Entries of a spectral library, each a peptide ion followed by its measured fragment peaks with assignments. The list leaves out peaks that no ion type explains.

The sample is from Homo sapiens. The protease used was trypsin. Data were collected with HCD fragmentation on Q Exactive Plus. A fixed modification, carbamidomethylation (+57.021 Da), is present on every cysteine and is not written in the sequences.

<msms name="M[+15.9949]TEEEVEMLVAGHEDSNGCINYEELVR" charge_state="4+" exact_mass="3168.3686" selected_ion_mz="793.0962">
<productMz>133.043 136.076 175.119 228.134 249.090 250.119 274.186 278.114 293.112 378.135 387.271 404.711 461.737 489.168 507.172 516.313 627.342 636.218 645.356 717.277 735.285 800.328 808.419 858.861 864.328 905.434 922.462 977.354 979.394 995.365 1018.518 1059.403 1108.452 1207.523</productMz>
<rel_int>31.6 23.5 22.5 8.1 14.0 8.0 8.9 4.8 3.2 5.4 16.0 6.0 3.4 3.5 4.4 31.6 4.9 10.6 64.7 12.9 6.0 4.6 68.5 7.6 15.2 21.6 100.0 4.1 9.0 15.3 5.3 4.1 10.3 6.3</rel_int>
<annotation>"imm. C(cam)" "imm. Y" "y1" "int(IN)" "b2" "int(NY-CO)" "y2" "int(NY)" "int(YE)" "b3" "y3" "y6++" "y7++" "b4-H2O" "b4" "y4" "y5-H2O" "b5" "y5" "b6-H2O" "b6" "b7-CH4SO" "y6" "b15++" "b7" "y7-NH3" "y7" "b8-H2O" "b18-NH3++" "b8" "y8-NH3" "b19-NH3++" "b9" "b10"</annotation>
</msms>
Confidence: secure, 99%

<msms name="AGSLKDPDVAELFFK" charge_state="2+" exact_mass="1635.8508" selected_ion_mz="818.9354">
<productMz>120.081 129.102 130.086 147.113 173.128 198.088 201.123 216.098 242.187 244.129 276.172 294.182 301.188 311.171 329.184 441.251 442.236 457.278 477.752 542.266 572.302 598.808 625.316 654.847 683.371 754.414 784.389 809.920 810.431 853.486 883.457 954.505 1065.565 1083.534 1162.564 1180.590 1196.607 1308.684 1343.682</productMz>
<rel_int>36.7 100.0 9.5 25.8 5.9 8.2 9.1 25.9 12.8 10.1 5.1 28.1 16.4 17.7 9.5 17.5 6.2 12.0 6.8 26.4 58.7 11.4 12.0 17.3 7.9 10.7 6.1 12.8 15.2 11.7 7.1 8.0 96.9 20.3 6.0 69.8 11.0 23.0 14.5</rel_int>
<annotation>"imm. F" "y1-H2O" "y1-NH3" "y1" "int(SL-CO)" "b3-H2O" "int(SL)" "b3" "int(LK)" "int(KD)" "y2-H2O" "y2" "a4" "b4-H2O" "b4" "y3" "b9++" "b5" "b10++" "b11++" "b6" "b12++" "int(PDVAEL)" "y11++" "y5" "y6" "b8" "precursor-H2O++" "precursor-NH3++" "y7" "b9" "b10" "y9" "b11" "y10-H2O" "y10" "b12" "y11" "b13"</annotation>
</msms>
Confidence: secure, 99%